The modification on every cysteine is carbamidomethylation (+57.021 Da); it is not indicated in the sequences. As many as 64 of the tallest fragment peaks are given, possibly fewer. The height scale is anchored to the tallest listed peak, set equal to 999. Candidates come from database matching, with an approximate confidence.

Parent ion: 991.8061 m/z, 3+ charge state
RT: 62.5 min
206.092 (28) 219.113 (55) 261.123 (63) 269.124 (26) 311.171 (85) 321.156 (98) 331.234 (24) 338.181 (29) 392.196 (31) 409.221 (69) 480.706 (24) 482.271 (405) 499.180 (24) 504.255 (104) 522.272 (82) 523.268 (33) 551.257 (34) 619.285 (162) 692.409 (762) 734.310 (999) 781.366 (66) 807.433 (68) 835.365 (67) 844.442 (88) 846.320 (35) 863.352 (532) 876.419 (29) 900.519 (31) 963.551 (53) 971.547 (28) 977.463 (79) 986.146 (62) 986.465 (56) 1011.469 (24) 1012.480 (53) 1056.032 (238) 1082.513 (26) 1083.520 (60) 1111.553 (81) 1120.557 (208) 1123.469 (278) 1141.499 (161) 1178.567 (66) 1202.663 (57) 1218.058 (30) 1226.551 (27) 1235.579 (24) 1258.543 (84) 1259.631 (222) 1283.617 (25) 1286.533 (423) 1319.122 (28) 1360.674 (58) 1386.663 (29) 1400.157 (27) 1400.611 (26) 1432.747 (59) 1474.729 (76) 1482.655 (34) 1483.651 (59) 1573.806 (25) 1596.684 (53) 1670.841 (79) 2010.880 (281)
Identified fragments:
338.181,y2 +YR
409.221,y3 +A
692.409,y6 +GLL
807.433,y7 +D
482.271,y8^2 +R
844.442,y15^2
1056.032,y18^2 +PYY
1120.557,y19^2 +E
1235.579,y21^2 +DD
219.113,b2 +FA
504.255,b4 +ER
619.285,b5 +D
734.310,b6 +D
863.352,b7 +E
480.706,b8^2 +P
1123.469,b9 +Y
1286.533,b10 +Y
1482.655,b12 +PV
1596.684,b13 +N
2010.880,b17
1141.499,b19^2 +RD
1226.551,b21^2 +GL
1400.157,b24^2 +LAY
321.156,y2-NH3
392.196,y3-NH3
1259.631,y11-NH3
1360.674,y12-NH3
1474.729,y13-NH3
1573.806,y14-NH3
1670.841,y15-NH3
1111.553,y19-H2O^2
846.320,b7-NH3
1258.543,a10
261.123,int. PY
311.171,int. PVN
1483.651,b12 M+1
Call: FAERDDEPYYPVNTPTDRDGLLAYR (prob. 0.99)
Theoretical neutral mass: 2972.3941 Da | Matched intensity: 83% | Bond coverage: 17 of 24 | Neutral mass: 2972.396 Da

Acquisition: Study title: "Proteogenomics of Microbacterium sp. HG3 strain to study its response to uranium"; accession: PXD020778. The sample was prepared from Microbacterium sp. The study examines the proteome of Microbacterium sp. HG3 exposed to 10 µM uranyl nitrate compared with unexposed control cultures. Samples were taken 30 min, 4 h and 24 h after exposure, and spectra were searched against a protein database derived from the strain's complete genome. Experimental condition: strain: HG3. Digestion of the proteins employed trypsin. Analysis was carried out on Q Exactive HF.